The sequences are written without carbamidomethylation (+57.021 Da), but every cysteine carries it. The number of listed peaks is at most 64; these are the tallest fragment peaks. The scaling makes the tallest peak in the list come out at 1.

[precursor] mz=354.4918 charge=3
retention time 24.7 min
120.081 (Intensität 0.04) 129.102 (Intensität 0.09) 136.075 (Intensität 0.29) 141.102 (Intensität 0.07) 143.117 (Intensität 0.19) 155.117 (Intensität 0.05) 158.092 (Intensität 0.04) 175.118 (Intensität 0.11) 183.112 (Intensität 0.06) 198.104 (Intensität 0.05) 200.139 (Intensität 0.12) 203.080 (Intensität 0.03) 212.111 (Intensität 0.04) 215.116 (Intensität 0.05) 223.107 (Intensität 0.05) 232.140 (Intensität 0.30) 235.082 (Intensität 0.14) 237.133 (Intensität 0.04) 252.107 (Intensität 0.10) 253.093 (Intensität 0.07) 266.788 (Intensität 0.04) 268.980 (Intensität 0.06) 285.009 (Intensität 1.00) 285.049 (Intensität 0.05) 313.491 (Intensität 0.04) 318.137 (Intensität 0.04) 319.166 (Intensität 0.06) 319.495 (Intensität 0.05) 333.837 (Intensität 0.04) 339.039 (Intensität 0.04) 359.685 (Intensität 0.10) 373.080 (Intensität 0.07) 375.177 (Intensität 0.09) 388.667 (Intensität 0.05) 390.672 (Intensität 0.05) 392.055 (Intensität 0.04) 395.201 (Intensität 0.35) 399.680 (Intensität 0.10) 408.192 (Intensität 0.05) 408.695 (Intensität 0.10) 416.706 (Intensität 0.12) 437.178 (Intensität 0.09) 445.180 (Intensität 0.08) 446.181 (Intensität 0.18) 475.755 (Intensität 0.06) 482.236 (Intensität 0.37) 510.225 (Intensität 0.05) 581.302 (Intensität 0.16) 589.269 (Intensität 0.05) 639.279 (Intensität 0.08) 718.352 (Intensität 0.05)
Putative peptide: GLDHEDYGR
P(correct): 0.99
Modified residues: none; Elemental formula: C44H64N14O17; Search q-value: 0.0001; Neutral mass: 1060.454 Da
Peak annotations:
- y1, 175.118
- y2, 232.140
- y3, 395.201
- y3(2+), 198.104
- y4, 510.225
- y6(2+), 388.667
- y7(2+), 446.181
- y1-NH3, 158.092
- y2-NH3, 215.116
- y7-H2O(2+), 437.178
- a2, 143.117
- imm(Y), 136.075

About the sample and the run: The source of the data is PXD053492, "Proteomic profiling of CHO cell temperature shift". The sample was sourced from Cricetulus griseus. Sample details: strain: CHO-K1 (monoclonal antibody producing); material: cells; medium: SFM-II; treatment: temperature shift to 31 °C. Protease: trypsin. Instrument: Orbitrap Eclipse (fragmentation by HCD).